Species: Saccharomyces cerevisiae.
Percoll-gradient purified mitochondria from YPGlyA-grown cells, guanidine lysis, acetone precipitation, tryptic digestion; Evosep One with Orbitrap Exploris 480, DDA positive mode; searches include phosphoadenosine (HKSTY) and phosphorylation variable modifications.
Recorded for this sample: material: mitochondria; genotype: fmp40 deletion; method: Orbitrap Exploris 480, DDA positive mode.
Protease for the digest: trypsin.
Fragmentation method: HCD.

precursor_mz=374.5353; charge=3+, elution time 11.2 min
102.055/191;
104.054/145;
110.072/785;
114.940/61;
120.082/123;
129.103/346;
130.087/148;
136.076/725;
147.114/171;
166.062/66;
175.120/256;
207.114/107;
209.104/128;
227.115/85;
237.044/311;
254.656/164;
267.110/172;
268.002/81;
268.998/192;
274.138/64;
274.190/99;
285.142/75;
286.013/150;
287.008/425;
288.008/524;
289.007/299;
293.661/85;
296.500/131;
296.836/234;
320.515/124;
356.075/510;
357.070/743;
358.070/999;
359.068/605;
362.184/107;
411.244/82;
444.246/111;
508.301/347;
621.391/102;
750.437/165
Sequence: YAHEIPHVR (0.99)
Elemental formula: C51H76N16O13
Calculated monoisotopic mass: 1120.5778 Da
Backbone bonds with an ion: 7 of 8
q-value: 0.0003
Neutral mass: 1120.584 Da
Residues the ladder does not order: Y1-A2
Annotated peaks: 102.055: immonium E; 110.072: immonium H; 136.076: immonium Y; 175.120: y1+; 207.114: a2+; 254.656: y4++; 274.190: y2+; 296.500: y7+++; 411.244: y3+; 444.246: y7++; 508.301: y4+; 621.391: y5+; 750.437: y6+